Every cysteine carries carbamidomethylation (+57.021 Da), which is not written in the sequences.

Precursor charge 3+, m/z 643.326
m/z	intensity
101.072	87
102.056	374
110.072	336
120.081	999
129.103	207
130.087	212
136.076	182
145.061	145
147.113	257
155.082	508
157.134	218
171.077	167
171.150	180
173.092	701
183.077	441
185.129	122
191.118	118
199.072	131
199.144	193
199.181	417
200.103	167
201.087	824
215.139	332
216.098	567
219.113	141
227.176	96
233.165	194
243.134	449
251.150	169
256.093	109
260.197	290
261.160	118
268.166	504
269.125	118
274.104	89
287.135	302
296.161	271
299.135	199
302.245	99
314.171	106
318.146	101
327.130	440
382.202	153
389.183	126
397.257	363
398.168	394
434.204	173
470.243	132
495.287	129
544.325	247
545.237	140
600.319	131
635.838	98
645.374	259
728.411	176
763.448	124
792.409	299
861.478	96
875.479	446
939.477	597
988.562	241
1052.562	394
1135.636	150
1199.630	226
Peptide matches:
1. EAIESGAAFLFM[Oxidation]TFHLK | near certain
Chemical formula: C90H134N20O25S
Bond coverage: 12 of 16
Protein match: Activating signal cointegrator 1 complex subunit 3 (ASCC3, Q8N3C0)
Residues: 88-104
Protein's organism: Homo sapiens
Neutral mass: 1926.956 Da
Annotation:
101.072	87	?
102.056	374	a_1
110.072	336	immonium H
120.081	999	immonium F
129.103	207	y_1-H2O
130.087	212	y_1-NH3
136.076	182	?
145.061	145	internal SG
147.113	257	y_1
155.082	508	?
157.134	218	internal AI-CO
171.077	167	?
171.150	180	?
173.092	701	a_2
183.077	441	b_2-H2O
185.129	122	internal AI
191.118	118	internal AF-CO
199.072	131	?
199.144	193	?
199.181	417	?
200.103	167	internal GAA
201.087	824	b_2
215.139	332	internal IE-CO
216.098	567	internal SGA
219.113	141	internal AF
227.176	96	?
233.165	194	internal FL-CO
243.134	449	internal IE
251.150	169	internal HL
256.093	109	internal ESG-H2O
260.197	290	y_2
261.160	118	internal FL
268.166	504	?
269.125	118	?
274.104	89	internal ESG
287.135	302	internal SGAA
296.161	271	b_3-H2O
299.135	199	?
302.245	99	?
314.171	106	b_3
318.146	101	?
327.130	440	?
382.202	153	?
389.183	126	?
397.257	363	y_3
398.168	394	?
434.204	173	?
470.243	132	y_7^2
495.287	129	?
544.325	247	y_4
545.237	140	?
600.319	131	y_9^2
635.838	98	y_10^2
645.374	259	y_5
728.411	176	y_6-CH4SO
763.448	124	?
792.409	299	y_6
861.478	96	?
875.479	446	y_7-CH4SO
939.477	597	y_7
988.562	241	y_8-CH4SO
1052.562	394	y_8
1135.636	150	y_9-CH4SO
1199.630	226	y_9

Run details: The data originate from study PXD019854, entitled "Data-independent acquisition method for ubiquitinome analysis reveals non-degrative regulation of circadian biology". Sample source (organism): Homo sapiens. The sample: strain: U2OS; material: cells; treatment: MG132 (proteasome inhibitor); dose: 10 µM; time: 4 h; medium: DMEM with 10% fetal bovine serum; extract: diGly (K-ε-GG) antibody enrichment; fraction: pool P1. The digestion used trypsin. Acquisition details: instrument Q Exactive, fragmentation HCD.